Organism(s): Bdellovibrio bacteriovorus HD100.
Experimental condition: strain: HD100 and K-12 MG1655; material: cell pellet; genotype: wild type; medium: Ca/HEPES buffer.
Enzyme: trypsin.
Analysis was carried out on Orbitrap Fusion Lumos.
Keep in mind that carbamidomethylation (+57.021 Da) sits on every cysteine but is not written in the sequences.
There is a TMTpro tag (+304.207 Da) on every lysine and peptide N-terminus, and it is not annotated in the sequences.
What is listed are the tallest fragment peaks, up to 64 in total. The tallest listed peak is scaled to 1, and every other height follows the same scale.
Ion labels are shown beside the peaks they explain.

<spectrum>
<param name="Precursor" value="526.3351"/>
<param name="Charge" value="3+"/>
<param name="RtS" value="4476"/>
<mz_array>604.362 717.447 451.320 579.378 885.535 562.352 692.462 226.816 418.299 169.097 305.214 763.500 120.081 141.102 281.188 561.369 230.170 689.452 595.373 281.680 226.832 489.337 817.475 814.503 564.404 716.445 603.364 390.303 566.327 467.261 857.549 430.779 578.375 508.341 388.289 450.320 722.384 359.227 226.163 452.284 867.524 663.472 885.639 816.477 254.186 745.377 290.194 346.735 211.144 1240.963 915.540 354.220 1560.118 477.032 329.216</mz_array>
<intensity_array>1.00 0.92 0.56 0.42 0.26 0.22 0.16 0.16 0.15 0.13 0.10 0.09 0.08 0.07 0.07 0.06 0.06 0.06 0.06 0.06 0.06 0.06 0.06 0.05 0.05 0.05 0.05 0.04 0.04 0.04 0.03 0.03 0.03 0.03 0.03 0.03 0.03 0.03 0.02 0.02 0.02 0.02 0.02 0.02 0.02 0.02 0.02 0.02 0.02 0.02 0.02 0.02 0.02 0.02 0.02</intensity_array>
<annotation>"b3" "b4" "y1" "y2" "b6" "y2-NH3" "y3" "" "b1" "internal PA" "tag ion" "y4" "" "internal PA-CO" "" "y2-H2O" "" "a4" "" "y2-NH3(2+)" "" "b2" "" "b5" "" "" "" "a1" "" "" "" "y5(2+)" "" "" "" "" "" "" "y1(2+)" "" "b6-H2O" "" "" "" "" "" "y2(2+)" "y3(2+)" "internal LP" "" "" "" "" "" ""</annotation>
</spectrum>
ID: LADLPAIQK, very high, 99%
Theoretical neutral mass: 1575.9845 Da | Precursor error: -0.7 ppm | Bond coverage: 8 of 8 | Protein match: tRNA uridine(34) hydroxylase (trhO, Q6ML86) | Position in protein: 18-26 | Protein's organism: Bdellovibrio bacteriovorus | Observed mass: 1575.983 Da | Order not fixed by the main ion series: none